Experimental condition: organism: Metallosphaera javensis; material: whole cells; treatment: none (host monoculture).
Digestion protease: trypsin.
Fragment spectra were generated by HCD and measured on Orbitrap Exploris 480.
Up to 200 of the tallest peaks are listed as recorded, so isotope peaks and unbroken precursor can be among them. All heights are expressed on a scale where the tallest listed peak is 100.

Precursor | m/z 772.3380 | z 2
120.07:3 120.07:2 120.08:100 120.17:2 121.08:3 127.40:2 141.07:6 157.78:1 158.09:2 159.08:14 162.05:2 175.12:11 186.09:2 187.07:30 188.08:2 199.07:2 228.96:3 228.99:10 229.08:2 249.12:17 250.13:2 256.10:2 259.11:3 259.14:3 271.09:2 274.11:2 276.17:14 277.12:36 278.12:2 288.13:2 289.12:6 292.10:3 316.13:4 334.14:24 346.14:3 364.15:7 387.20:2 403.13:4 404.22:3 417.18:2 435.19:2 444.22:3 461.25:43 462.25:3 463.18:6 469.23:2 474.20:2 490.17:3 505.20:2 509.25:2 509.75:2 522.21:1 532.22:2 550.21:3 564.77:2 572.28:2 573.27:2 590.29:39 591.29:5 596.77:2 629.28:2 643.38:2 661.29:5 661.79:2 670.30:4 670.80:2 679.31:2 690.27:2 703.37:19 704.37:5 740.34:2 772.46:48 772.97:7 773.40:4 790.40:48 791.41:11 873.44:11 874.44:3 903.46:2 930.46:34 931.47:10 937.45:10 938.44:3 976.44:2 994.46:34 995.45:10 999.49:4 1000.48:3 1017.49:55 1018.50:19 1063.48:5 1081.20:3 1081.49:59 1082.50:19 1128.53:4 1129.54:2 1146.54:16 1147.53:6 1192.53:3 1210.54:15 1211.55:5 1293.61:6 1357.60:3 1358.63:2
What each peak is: immonium F = 120.08, y10 = 1081.49, y10-CH4SO = 1017.49, y7 = 790.40, y4 = 461.25, y5 = 590.29, int(EF) = 277.12, y9 = 994.46, y9-CH4SO = 930.46, b2 = 187.07, b3 = 334.14, y6 = 703.37, y10-CH4SO+i = 1018.50, y10+i = 1082.50, int(EF-CO) = 249.12, y11-CH4SO = 1146.54, y11 = 1210.54, a2 = 159.08, y2 = 276.17, y7+i = 791.41, y1 = 175.12, y8-CH4SO = 873.44, y9-CH4SO+i = 931.47, y8 = 937.45, int(FES) = 364.15, y11-CH4SO+i = 1147.53, y12-CH4SO = 1293.61, b4 = 463.18, y11+i = 1211.55, y5+i = 591.29, y10-H2O = 1063.48, y6+i = 704.37, b3-H2O = 316.13, y12-H2O^2 = 670.30, y8-CH4SO+i = 874.44, immonium F+i = 121.08, int(SGM[Oxidation]) = 292.10, int(FES-H2O) = 346.14, y12 = 1357.60, int(EF-H2O) = 259.11, y4-NH3 = 444.22, y11-H2O = 1192.53, y2-NH3 = 259.14, y3 = 404.22, y8+i = 938.44, y4+i = 462.25, b5 = 550.21, y5-H2O = 572.28, int(ESG) = 274.11, y8^2 = 469.23, y12^2 = 679.31, y12-H2O^2+i = 670.80, int(EF)+i = 278.12, y11-H2O^2 = 596.77, b2+i = 188.08, a4 = 435.19, prec-CH4SO^2 = 740.34, y9-H2O = 976.44, int(ESG-H2O) = 256.10, int(EF-CO)+i = 250.13, y3-NH3 = 387.20, y5-NH3 = 573.27, y1-NH3 = 158.09, b7-CH4SO = 690.27
Putative IDs:
* GEFESGM[Oxidation]SLEGQTR (99%)
Calculated mass: 1542.6620 Da
Mass error: -0.4 ppm
Matched intensity: 83%
Cleavages seen: 12 of 13
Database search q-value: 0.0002
Measured neutral mass: 1542.661 Da
Order taken from the database: G1-E2